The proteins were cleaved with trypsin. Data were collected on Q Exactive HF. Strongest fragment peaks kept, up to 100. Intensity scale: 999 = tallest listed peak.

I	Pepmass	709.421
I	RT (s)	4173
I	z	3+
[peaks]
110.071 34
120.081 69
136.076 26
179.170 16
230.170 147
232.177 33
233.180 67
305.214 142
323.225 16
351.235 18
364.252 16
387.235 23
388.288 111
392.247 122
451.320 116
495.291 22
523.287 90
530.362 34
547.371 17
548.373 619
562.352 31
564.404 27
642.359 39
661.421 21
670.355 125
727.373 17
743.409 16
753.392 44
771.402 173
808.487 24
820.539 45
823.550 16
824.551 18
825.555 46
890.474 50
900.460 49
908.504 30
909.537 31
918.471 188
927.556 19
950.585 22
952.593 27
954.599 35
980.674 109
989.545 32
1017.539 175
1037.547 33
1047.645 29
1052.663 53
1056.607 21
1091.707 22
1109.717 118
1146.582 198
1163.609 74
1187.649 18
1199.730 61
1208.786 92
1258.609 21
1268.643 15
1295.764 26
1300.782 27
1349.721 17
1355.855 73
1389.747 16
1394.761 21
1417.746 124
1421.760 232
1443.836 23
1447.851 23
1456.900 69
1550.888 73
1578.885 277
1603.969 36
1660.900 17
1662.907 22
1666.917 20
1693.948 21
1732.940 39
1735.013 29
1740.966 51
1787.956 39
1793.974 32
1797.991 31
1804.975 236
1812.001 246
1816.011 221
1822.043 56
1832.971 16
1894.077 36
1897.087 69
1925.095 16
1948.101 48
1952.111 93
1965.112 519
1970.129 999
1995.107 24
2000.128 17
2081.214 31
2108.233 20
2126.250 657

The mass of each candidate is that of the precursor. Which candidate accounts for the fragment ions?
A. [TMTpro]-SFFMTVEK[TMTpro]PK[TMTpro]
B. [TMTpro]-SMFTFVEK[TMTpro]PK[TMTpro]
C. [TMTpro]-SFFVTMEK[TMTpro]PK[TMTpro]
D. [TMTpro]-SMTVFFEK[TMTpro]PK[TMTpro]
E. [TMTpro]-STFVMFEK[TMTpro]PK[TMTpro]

B fits best.

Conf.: 99%
Interpreted peaks:
mz,ion
451.320,y1 +K[TMTpro]
548.373,y2 +P
980.674,y3 +K[TMTpro]
1109.717,y4 +E
1208.786,y5 +V
1355.855,y6 +F
1456.900,y7 +T
1603.969,y8 +F
1735.013,y9 +M
392.247,b1 +[TMTpro]-S
523.287,b2 +M
670.355,b3 +F
771.402,b4 +T
918.471,b5 +F
1017.539,b6 +V
1146.582,b7 +E
1578.885,b8 +K[TMTpro]
530.362,y2-H2O
1091.707,y4-H2O
753.392,b4-H2O
900.460,b5-H2O
364.252,a1
495.291,a2
642.359,a3
743.409,a4
890.474,a5
989.545,a6
1550.888,a8
2126.250,p
661.421,internal VEK[TMTpro]
808.487,internal FVEK[TMTpro]
120.081,F immonium
305.214,intact tag